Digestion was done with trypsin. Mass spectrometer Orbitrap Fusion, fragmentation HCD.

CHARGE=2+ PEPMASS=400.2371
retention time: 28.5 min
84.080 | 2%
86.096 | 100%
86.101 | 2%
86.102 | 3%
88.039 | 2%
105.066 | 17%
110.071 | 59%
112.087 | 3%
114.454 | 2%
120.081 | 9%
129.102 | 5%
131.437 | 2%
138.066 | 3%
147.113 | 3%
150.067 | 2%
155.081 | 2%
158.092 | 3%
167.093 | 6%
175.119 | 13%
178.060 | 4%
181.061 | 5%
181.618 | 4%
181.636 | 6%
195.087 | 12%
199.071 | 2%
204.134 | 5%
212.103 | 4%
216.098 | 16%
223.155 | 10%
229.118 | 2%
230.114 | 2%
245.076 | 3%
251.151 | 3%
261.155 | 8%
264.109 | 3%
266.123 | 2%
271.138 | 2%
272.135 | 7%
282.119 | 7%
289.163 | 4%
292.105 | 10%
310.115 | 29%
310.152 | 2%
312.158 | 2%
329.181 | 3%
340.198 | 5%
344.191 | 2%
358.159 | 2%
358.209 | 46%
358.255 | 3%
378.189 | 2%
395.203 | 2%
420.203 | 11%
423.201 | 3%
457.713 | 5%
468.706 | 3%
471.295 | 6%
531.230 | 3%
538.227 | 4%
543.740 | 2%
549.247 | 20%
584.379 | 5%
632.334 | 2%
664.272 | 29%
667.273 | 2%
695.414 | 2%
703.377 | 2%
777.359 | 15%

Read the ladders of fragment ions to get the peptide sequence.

The precursor has m/z 400.2371 and charge 2+, which gives a neutral mass of 798.460 Da.

y series (read from the C-terminus; start 19.018, water plus a proton):
y1 147.113: +128.095 = K
y2 204.134: +57.021 = G
y3 261.155: +57.021 = G
y4 358.209: +97.054 = P
y5 471.295: +113.086 = L/I
y6 584.379: +113.084 = L/I
From the end of the y ladder to the whole peptide (MH+): 215.09 = a gap (could be N + T, or Q + S, in either order)

b series | from N-terminus | start H+ (1.007):
b2 216.098: +215.091 = a gap (could be N + T, or Q + S, in either order)
b3 329.181: +113.083 = L/I

Partial sequence: [215.091 Da]LLPGGK. Read L as L or I.

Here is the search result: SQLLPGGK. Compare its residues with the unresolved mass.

- SQ: calculated 215.091, observed 215.091
The peptide's calculated mass is 798.460 Da.

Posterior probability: 99%
Assigned peaks: 84.080 = imm K-17, 86.096 = imm L/I, 129.102 = y1-18, 147.113 = y1, 199.071 = b2-17, 204.134 = y2, 212.103 = int PGG, 216.098 = b2, 261.155 = y3, 312.158 = b3-17, 329.181 = b3, 340.198 = y4-18, 358.209 = y4, 471.295 = y5, 584.379 = y6, 695.414 = y7-17